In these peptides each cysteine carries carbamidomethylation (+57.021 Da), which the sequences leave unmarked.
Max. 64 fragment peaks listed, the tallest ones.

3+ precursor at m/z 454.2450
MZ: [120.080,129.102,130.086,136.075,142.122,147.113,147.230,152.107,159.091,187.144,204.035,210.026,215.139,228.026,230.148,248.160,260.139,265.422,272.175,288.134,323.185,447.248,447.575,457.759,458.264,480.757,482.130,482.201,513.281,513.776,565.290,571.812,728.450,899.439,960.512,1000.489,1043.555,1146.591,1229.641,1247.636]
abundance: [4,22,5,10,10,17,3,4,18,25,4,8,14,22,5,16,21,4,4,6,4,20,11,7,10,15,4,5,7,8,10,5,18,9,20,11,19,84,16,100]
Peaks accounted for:
147.113  y1
248.160  y2
960.512  y8
480.757  y8(2+)
1146.591  y9
1247.636  y10
215.139  b2
129.102  y1-H2O
130.086  y1-NH3
230.148  y2-H2O
565.290  y9-NH3(2+)
187.144  a2
260.139  int. TW-CO
288.134  int. TW
159.091  immonium W
Sequence: ITWLERDAQTK (99%)
Modifications: none; Chemical formula: C60H97N17O19; Cleavages seen: 5 of 10; Stretches of unproven order: L4-Q9

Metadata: Organism(s): Flavobacterium johnsoniae. Conditions of this sample: strain: CJ1827 (streptomycin-resistant derivative of ATCC 17061); material: cell lysate; medium: Casitone Yeast Extract (CYE); extract: anti-GFP co-immunoprecipitation after DSSO cross-linking. Protease: trypsin. The instrument used was Q Exactive Plus. Note that fragments of known charge are reported as if singly charged.